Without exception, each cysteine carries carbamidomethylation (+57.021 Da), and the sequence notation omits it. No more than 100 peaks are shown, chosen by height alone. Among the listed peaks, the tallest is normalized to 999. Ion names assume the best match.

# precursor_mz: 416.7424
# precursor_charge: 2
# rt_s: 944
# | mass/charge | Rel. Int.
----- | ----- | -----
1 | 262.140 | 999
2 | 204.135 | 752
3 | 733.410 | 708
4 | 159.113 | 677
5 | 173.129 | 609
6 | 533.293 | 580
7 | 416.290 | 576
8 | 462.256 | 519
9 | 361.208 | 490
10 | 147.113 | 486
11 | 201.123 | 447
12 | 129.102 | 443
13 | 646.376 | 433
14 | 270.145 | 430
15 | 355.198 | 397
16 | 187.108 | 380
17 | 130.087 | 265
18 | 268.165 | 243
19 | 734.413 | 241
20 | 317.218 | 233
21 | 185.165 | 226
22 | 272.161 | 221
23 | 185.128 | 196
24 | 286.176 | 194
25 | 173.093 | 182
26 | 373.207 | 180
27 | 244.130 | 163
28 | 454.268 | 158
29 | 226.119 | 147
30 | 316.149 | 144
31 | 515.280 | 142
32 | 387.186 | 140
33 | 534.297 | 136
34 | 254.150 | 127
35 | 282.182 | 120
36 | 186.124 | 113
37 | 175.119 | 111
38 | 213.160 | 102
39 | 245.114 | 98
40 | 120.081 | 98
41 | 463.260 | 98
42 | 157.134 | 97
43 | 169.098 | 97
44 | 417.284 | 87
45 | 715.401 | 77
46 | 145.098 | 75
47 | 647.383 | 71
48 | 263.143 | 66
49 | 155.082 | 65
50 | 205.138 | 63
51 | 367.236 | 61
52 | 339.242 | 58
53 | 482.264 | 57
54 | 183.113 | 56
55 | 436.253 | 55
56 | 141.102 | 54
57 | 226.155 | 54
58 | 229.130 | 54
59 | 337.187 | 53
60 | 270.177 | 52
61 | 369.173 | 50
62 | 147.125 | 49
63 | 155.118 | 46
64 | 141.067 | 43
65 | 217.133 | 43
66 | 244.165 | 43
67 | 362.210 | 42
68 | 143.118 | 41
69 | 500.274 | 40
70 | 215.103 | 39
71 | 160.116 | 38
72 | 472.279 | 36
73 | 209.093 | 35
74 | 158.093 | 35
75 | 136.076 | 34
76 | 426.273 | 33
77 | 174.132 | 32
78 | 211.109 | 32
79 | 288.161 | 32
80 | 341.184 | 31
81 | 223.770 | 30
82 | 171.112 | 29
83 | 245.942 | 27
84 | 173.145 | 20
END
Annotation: 147.113 [y1], 262.140 [y2], 361.208 [y3], 462.256 [y4], 533.293 [y5], 646.376 [y6], 733.410 [y7], 187.108 [b2], 472.279 [b5], 129.102 [y1-H2O], 130.087 [y1-NH3], 244.130 [y2-H2O], 245.114 [y2-NH3], 515.280 [y5-H2O], 715.401 [y7-H2O], 169.098 [b2-H2O], 282.182 [b3-H2O], 454.268 [b5-H2O], 159.113 [a2], 145.098 [internal AT-CO], 155.082 [internal AT-H2O], 157.134 [internal LA-CO], 173.093 [internal AT], 173.129 [internal SL-CO], 183.113 [internal SL-H2O], 185.128 [internal LA], 201.123 [internal SL], 215.103 [internal VD], 254.150 [internal SLA-H2O], 268.165 [internal LAT-H2O], 272.161 [internal SLA], 286.176 [internal LAT], 316.149 [internal TVD], 373.207 [internal SLAT], 387.186 [internal ATVD], 160.116 [a2 M+1], 174.132 [internal SL-CO M+1], 263.143 [y2 M+1], 362.210 [y3 M+1], 463.260 [y4 M+1], 534.297 [y5 M+1], 647.383 [y6 M+1], 734.413 [y7 M+1]
Putative peptide: VSLATVDK [firm]
Modifications: none | Monoisotopic mass: 831.4702 Da | Organism: Homo sapiens | Observed mass: 831.470 Da | Order not shown by the fragments: none

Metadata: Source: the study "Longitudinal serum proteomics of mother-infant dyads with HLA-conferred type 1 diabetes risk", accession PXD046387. The sample analysed here came from Homo sapiens. The sample: material: serum; clinical group: HLA-conferred type 1 diabetes risk; time: time of delivery. For digestion, trypsin was used. How were the spectra acquired? On Q Exactive HF, using HCD.